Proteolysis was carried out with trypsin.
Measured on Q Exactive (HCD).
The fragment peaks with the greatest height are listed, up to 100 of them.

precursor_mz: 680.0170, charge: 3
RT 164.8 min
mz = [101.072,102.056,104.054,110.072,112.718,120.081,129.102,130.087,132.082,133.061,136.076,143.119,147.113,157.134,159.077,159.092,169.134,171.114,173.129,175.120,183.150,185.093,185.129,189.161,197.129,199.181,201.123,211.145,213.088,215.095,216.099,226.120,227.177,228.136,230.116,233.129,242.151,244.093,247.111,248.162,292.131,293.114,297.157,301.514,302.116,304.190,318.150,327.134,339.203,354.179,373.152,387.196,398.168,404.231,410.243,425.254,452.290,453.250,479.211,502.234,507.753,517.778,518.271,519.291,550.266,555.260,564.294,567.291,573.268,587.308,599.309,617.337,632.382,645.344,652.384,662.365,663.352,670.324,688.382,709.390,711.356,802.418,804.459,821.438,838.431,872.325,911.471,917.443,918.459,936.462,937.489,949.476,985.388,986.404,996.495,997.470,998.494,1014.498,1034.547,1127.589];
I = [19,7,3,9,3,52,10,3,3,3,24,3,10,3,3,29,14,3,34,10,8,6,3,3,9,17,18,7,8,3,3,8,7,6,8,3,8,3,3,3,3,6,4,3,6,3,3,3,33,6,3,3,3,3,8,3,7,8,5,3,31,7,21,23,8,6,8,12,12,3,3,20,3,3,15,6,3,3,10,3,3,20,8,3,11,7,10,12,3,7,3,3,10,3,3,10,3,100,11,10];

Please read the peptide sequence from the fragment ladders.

Neutral mass 2037.029 Da (precursor m/z 680.0170, 3+).

Beginning at water plus a proton (19.018), read the y ions from the C-terminus:
y1 175.120: +156.102 = R
y3 404.231: +229.111 = a gap that may be Q + T (this step gives no order)
y4 518.271: +114.040 = N
y5 617.337: +99.066 = V
y6 688.382: +71.045 = A
y7 802.418: +114.036 = N
y8 917.443: +115.025 = D
y9 1014.498: +97.055 = P
y10 1127.589: +113.091 = L/I
MH+ - last y ion: 910.45 = an unresolved gap

Reading the b ions from the N-terminus, with a proton (1.007) as the start:
b2 201.123: +200.116 = a gap that may be L/I + S, or T + V (this step gives no order)
b3 387.196: +186.073 = W
b4 502.234: +115.038 = D
b5 573.268: +71.034 = A
b6 670.324: +97.056 = P
b8 911.471: +241.147 = a gap that may be L/I + Q (this step gives no order)

From these steps alone: <200.116>WDAP<241.147>LPDNAVN<229.111>R. Each L may be isoleucine.

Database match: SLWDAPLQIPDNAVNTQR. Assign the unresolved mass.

Gap 200.116 -> SL (200.116)
Gap 241.147 -> LQ (241.143)
Gap 229.111 -> TQ (229.106)
Whole peptide: calculated 2037.028 Da, measured 2037.029.

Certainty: secure, 99%
Interpreted peaks: 101.072 is imm(Q), 143.119 is internal AV-CO, 159.092 is imm(W), 171.114 is internal AV, 173.129 is a(2), 175.120 is y(1), 183.150 is internal PL-CO, 185.093 is internal PD-CO, 201.123 is b(2), 211.145 is internal PL, 213.088 is internal PD, 216.099 is internal NT, 230.116 is internal TQ, 242.151 is internal LQ, 302.116 is internal WD, 327.134 is internal PDN, 339.203 is internal PLQ, 373.152 is internal WDA, 387.196 is b(3), 398.168 is internal PDNA, 404.231 is y(3), 410.243 is internal APLQ, 452.290 is internal PLQI, 502.234 is b(4), 507.753 is y(9)²⁺, 518.271 is y(4), 555.260 is b(5)-H2O, 564.294 is y(10)²⁺, 573.268 is b(5), 617.337 is y(5), 670.324 is b(6), 688.382 is y(6), 802.418 is y(7), 911.471 is b(8), 917.443 is y(8), 996.495 is y(9)-H2O, 997.470 is y(9)-NH3, 1014.498 is y(9), 1127.589 is y(10)